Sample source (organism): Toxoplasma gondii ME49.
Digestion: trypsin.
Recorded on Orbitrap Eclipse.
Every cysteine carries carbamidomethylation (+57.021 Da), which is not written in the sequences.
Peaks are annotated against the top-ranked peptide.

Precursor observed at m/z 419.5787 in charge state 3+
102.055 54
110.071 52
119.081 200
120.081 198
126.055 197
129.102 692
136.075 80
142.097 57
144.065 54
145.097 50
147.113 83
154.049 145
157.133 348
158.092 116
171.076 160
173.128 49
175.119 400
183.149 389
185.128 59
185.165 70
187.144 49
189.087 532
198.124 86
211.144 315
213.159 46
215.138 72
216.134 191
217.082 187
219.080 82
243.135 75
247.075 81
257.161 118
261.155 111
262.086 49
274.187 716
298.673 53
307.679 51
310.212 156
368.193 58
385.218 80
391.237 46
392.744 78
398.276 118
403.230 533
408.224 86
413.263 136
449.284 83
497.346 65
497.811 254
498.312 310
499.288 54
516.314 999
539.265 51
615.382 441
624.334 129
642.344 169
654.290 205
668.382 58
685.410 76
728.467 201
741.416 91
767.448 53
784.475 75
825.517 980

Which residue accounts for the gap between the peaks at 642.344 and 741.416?
The peaks are 99.072 apart, matching valine (V) with residue mass 99.068.

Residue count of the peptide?
Length: 11 residues.

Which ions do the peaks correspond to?
- y1, 175.119
- y2, 274.187
- y3, 403.230
- y4, 516.314
- y5, 615.382
- y6, 728.467
- y7, 825.517
- y7^2, 413.263
- b2, 217.082
- b6, 642.344
- b7, 741.416
- y1-NH3, 158.092
- y2-NH3, 257.161
- y3-H2O, 385.218
- y4-NH3, 499.288
- b6-H2O, 624.334
- a2, 189.087
- int(PL-CO), 183.149
- int(LV-CO), 185.165
- int(SK-H2O), 198.124
- int(PL), 211.144
- int(LV), 213.159
- int(LE-CO), 215.138
- int(SK), 216.134
- int(LE), 243.135
- int(PLV), 310.212
- Imm-E, 102.055

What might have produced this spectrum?
* SESKPLVLEVR (high, 99%)

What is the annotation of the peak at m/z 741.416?
At m/z 741.416: b7, corresponding to the first 7 residues (SESKPLV), charge 1+.

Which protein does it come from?
Uncharacterized protein (TGME49_248740, S8G0I2), residues 42 to 52.